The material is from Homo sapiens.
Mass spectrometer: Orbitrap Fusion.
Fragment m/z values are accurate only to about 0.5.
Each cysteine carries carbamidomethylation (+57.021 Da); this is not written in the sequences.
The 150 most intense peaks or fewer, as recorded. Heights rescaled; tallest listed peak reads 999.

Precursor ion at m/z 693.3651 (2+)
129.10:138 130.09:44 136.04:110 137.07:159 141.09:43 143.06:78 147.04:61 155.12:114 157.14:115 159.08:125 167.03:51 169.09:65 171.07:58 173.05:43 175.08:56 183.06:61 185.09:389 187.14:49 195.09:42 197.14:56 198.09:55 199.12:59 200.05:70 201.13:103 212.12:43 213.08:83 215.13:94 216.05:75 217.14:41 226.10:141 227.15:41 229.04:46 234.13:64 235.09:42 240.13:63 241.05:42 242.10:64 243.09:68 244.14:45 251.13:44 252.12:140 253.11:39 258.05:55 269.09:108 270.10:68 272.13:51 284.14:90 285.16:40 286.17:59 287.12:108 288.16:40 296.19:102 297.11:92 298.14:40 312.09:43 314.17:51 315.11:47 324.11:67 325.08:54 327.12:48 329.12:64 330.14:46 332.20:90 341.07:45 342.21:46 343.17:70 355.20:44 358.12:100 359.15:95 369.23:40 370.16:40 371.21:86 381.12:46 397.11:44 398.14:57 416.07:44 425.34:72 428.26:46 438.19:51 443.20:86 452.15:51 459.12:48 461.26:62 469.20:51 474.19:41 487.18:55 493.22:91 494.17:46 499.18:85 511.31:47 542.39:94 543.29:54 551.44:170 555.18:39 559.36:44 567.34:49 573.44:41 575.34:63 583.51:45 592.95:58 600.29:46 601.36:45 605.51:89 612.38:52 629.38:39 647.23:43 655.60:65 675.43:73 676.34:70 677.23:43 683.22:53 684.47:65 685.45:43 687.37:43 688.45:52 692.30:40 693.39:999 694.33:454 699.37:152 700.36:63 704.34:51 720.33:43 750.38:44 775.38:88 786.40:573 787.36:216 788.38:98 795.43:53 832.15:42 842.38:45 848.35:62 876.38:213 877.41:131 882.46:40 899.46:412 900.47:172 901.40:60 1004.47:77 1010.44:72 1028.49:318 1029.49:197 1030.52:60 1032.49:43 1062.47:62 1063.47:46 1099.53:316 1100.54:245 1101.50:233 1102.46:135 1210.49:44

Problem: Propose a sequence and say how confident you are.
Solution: ASQAEISSLQSVR(+10)
ID confidence: very strong, 99%

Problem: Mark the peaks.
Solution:
mz,ion
141.09,b2-H2O
159.08,b2
167.03,y1-H2O
185.09,y1
269.09,b3-H2O
284.14,y2
287.12,b3
341.07,b4-NH3
358.12,b4
371.21,y3
469.20,b5-H2O
487.18,b5
499.18,y4
600.29,b6
612.38,y5
684.47,prec-H2O 2+
687.37,b7
699.37,y6
700.36,y6 M+1
786.40,y7
787.36,y7 M+1
882.46,y8-NH3
899.46,y8
900.47,y8 M+1
1028.49,y9
1029.49,y9 M+1
1099.53,y10
1100.54,y10 M+1
1210.49,y11-NH3

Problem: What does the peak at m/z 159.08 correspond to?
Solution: Peak m/z 159.08 -> b2: the first 2 residues (AS), charge 1+.

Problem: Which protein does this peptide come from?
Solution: Golgin subfamily A member 3 (GOLGA3, Q08378), residues 563 to 575.

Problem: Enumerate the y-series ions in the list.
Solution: y1, y2, y3, y4, y5, y6, y7, y8, y9 and y10.